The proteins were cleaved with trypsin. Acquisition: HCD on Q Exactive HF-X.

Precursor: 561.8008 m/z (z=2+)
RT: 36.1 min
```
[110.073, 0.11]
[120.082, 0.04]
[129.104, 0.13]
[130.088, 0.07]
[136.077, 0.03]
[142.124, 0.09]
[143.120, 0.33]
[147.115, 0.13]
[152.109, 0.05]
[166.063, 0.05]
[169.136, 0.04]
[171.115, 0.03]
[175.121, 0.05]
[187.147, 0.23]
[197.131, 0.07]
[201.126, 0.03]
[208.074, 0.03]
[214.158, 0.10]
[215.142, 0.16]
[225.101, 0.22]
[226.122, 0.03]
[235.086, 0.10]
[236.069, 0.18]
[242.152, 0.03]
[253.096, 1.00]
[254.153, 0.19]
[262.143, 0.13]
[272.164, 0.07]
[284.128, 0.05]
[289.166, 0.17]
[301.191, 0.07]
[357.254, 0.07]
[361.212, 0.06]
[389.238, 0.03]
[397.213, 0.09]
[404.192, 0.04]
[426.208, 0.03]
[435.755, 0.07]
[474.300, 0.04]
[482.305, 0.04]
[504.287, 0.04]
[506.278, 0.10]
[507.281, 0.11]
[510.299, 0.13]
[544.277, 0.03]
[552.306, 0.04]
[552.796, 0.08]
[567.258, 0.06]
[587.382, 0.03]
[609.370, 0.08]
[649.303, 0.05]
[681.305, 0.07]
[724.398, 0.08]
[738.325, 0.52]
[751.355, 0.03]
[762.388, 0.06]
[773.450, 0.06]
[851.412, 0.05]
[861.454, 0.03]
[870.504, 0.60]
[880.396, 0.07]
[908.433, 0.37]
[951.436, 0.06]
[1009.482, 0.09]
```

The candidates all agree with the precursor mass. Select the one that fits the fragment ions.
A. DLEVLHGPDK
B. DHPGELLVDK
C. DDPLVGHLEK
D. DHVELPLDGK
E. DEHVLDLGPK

Candidate B, DHPGELLVDK. How many b and y ions does each candidate match? 4 for A, 13 for B, 3 for C, 5 for D and 3 for E.

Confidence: near certain
Fragment annotation: 147.115: y1, 262.143: y2, 361.212: y3, 474.300: y4, 587.382: y5, 773.450: y7, 870.504: y8, 435.755: y8++, 504.287: y9++, 253.096: b2, 649.303: b6, 762.388: b7, 861.454: b8, 129.104: y1-H2O, 130.088: y1-NH3, 235.086: b2-H2O, 225.101: a2, 552.796: parent-H2O++, 284.128: internal PGE, 397.213: internal PGEL, 510.299: internal PGELL, 609.370: internal PGELLV, 110.073: immonium H
Likely co-fragmented peptide: LTGIGNYDNR (2+), giving 175.121: y1, 215.142: b2, 272.164: b3, 289.166: y2, 404.192: y3, 567.258: y4, 681.305: y5, 738.325: y6, 851.412: y7, 908.433: y8, 1009.482: y9